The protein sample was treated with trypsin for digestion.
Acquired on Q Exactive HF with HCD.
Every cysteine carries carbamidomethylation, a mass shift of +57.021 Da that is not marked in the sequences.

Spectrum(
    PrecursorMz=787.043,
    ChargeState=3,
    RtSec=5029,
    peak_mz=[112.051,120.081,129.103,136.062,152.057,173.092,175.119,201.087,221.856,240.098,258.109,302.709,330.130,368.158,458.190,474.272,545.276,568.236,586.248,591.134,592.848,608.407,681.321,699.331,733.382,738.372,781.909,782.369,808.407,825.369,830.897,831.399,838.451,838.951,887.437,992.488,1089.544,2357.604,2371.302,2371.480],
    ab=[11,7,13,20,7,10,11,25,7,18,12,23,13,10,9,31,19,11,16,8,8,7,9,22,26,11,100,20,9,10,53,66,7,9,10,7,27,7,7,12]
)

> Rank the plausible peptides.
AEEQQLPPPLS(ph)PPSPSTPNHR - 99%

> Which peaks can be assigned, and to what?
175.119: y1; 808.407: y7; 992.488: y9; 1089.544: y10; 545.276: y10++; 782.369: y14++; 830.897: y15++; 887.437: y16++; 201.087: b2; 330.130: b3; 458.190: b4; 586.248: b5; 699.331: b6; 733.382: y14-H3PO4++; 781.909: y15-H3PO4++; 838.451: y16-H3PO4++; 568.236: b5-H2O; 681.321: b6-H2O; 173.092: a2; 240.098: int. EQ-H2O; 258.109: int. EQ; 831.399: y15++ M+1; 838.951: y16-H3PO4++ M+1